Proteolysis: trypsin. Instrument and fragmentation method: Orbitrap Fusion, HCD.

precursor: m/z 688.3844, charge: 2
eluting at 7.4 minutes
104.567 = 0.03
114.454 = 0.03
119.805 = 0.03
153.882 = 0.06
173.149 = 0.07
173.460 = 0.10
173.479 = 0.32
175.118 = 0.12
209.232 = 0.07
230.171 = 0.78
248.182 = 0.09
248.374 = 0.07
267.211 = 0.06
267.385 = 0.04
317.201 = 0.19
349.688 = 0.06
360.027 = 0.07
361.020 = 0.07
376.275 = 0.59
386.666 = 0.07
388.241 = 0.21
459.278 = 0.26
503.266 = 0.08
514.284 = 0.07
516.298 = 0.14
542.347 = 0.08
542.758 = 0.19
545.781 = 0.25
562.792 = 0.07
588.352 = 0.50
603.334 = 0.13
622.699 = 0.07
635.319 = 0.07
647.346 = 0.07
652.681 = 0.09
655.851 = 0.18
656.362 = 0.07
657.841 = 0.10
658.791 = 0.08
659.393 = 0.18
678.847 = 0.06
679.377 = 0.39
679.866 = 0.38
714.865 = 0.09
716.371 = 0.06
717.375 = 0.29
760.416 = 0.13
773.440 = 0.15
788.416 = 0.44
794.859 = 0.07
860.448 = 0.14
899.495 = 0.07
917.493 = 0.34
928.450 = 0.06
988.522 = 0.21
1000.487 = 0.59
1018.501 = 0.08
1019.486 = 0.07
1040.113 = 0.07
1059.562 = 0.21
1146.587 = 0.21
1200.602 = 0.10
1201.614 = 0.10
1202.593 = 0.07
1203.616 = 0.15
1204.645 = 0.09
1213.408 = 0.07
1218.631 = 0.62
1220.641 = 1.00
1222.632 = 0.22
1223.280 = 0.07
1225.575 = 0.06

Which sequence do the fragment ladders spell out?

Precursor neutral mass is 1374.754 Da (m/z 688.3844, charge state 2+).

Beginning at water plus a proton (19.018), read the y ions from the C-terminus:
y1 376.275: +357.257 = K(+229.16)
y3 588.352: +212.077 = tentatively D + P, order unknown
y4 659.393: +71.041 = A
y5 773.440: +114.047 = N
y7 917.493: +144.053 = tentatively G + S, order unknown
y8 988.522: +71.029 = A
y9 1059.562: +71.040 = A
What is left from the last y ion to MH+: 316.20 = S with the terminal +229.16

b ions: N-terminus first, starting mass one proton (1.007):
b1 317.201: +316.194 = S with the terminal +229.16
b2 388.241: +71.040 = A
b3 459.278: +71.037 = A
b4 516.298: +57.020 = G
b5 603.334: +87.036 = S
b6 717.375: +114.041 = N
b7 788.416: +71.041 = A
b9 1000.487: +212.071 = tentatively D + P, order unknown
Last b -> MH+ - H2O (whole peptide): 357.26 = K(+229.16)

From these steps alone: [+229.1629]-SAAGSNA[212.071 Da]K[+229.1629].

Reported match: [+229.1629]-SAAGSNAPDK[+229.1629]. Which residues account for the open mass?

PD accounts for the 212.071 gap (calc. 212.080).
Whole peptide: calculated 1374.751 Da, measured 1374.754.

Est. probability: 99%
Assignments: intact tag 230.171 | b1 317.201 | y1 376.275 | b2 388.241 | b3 459.278 | b4 516.298 | y3 588.352 | b5 603.334 | y4 659.393 | precursor-H2O²⁺ 679.377 | precursor-NH3²⁺ 679.866 | b6 717.375 | a7 760.416 | y5 773.440 | b7 788.416 | y7-H2O 899.495 | y7 917.493 | y8 988.522 | b9 1000.487 | y9 1059.562